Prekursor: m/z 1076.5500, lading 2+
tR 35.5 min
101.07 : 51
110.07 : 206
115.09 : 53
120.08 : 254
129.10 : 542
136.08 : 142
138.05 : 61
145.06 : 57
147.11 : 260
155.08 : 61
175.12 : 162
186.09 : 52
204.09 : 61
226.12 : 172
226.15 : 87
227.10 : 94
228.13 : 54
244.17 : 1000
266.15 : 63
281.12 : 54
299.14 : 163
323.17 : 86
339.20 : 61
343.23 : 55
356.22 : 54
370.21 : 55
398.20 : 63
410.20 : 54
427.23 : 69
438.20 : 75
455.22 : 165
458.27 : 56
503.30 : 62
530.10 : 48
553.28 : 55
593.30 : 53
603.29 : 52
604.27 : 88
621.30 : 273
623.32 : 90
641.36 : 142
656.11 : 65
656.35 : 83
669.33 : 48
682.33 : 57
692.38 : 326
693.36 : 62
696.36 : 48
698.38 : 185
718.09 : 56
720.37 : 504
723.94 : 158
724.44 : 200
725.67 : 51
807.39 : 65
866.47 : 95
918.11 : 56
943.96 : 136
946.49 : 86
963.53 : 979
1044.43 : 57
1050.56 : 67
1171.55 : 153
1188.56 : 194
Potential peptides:
#1 KNLFNNQGNASPPAGPSNVPK with an M+1 precursor (90%)
Calculated monoisotopic mass: 2150.0869 Da | Intensity explained: 57% | Bond coverage: 10 of 20 | Observed mass: 2151.085 Da (M+1 peak) | Residues the ladder does not order: K1-L3, N5-A10, P13-A14, P16-N18
Annotation: immonium Q 101.07, immonium F 120.08, y1-18 129.10, y1 147.11, internal-GP 155.08, internal-QG 186.09, b2-17 226.12, y2-18 226.15, internal-NL 228.13, y2 244.17, internal-PPA 266.15, internal-PSN-18 281.12, internal-PSN 299.14, internal-PPAG 323.17, b3-17 339.20, y3 343.23, b3 356.22, internal-PSNV 398.20, internal-PAGPS 410.20, b4 503.30, y6 641.36, y7 698.38, y9 866.47, y10-17 946.49, y10 963.53, y11 1050.56, b11-17 1171.55, b11 1188.56

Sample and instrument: Species of origin: Homo sapiens. Sample details: material: peripheral blood mononuclear cells; treatment: inflammatory stimulation; extract: nuclear proteins; method: Q Exactive LC-MS/MS. The proteins underwent trypsin digestion. Fragmentation was done with HCD.